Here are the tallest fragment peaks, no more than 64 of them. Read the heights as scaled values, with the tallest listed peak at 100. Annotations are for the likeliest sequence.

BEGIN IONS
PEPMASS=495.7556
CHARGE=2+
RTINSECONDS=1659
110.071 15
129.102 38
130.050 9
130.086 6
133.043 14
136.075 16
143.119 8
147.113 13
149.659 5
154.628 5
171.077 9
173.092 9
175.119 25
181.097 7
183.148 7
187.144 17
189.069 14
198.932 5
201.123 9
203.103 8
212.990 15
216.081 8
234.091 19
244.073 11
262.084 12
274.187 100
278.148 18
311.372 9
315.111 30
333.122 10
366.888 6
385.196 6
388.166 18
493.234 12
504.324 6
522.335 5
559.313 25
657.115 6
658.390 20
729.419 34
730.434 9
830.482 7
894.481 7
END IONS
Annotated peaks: 133.043 a1 | 173.092 int(TA) | 175.119 y1 | 234.091 a2 | 244.073 b2-H2O | 262.084 b2 | 274.187 y2 | 315.111 b3-H2O | 333.122 b3 | 559.313 y5 | 658.390 y6 | 729.419 y7 | 830.482 y8
Putative IDs:
#1 C(cam)TAVVADVR, confident
PTMs: carbamidomethylation on C1; Elemental formula: C40H71N13O14S; Explained intensity: 50%; Backbone bonds with an ion: 6 of 8; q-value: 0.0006; Protein's organism: Escherichia coli; Measured neutral mass: 989.497 Da; Order not shown by the fragments: V5-D7

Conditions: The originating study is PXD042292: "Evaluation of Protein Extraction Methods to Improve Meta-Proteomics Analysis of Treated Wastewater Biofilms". For digestion, trypsin was used. Mass spectrometer: Q Exactive HF.